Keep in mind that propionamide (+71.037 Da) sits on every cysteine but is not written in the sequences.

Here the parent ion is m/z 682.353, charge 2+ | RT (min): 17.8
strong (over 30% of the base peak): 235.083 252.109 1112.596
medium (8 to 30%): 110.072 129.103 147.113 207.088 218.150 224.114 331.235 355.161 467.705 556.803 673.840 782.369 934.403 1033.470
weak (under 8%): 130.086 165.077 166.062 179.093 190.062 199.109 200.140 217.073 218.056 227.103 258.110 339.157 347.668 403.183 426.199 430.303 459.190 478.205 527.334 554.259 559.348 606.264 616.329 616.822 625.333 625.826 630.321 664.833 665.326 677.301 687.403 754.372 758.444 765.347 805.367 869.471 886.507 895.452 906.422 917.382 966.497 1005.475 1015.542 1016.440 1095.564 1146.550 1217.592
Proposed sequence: NHPEQAQEVLAK, 99%
Modifications: none
Elemental formula: C58H94N18O20
Theoretical neutral mass: 1362.6892 Da
Cleavages seen: 11 of 11
Order not shown by the fragments: none
Annotation: 110.07 imm(H) | 129.10 y1-18 | 130.09 y1-17 | 147.11 y1 | 199.11 internal PE-28 | 200.14 y2-18 | 218.15 y2 | 224.11 a2 | 227.10 internal PE | 235.08 b2-17 | 252.11 b2 | 258.11 internal EQ | 331.24 y3 | 339.16 b6^2 | 355.16 internal PEQ | 403.18 b7^2 | 426.20 internal PEQA | 430.30 y4 | 459.19 b8-17^2 | 467.71 b8^2 | 478.21 b4 | 554.26 internal PEQAQ | 556.80 y10^2 | 559.35 y5 | 606.26 b5 | 616.33 y11-18^2 | 616.82 y11-17^2 | 625.33 y11^2 | 673.84 p-17^2 | 677.30 b6 | 687.40 y6 | 758.44 y7 | 805.37 b7 | 869.47 y8-17 | 886.51 y8 | 917.38 b8-17 | 934.40 b8 | 1005.48 a9 | 1015.54 y9 | 1016.44 b9-17 | 1033.47 b9 | 1095.56 y10-17 | 1112.60 y10 | 1146.55 b10 | 1217.59 b11

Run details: Digestion: trypsin. Recorded on Q Exactive.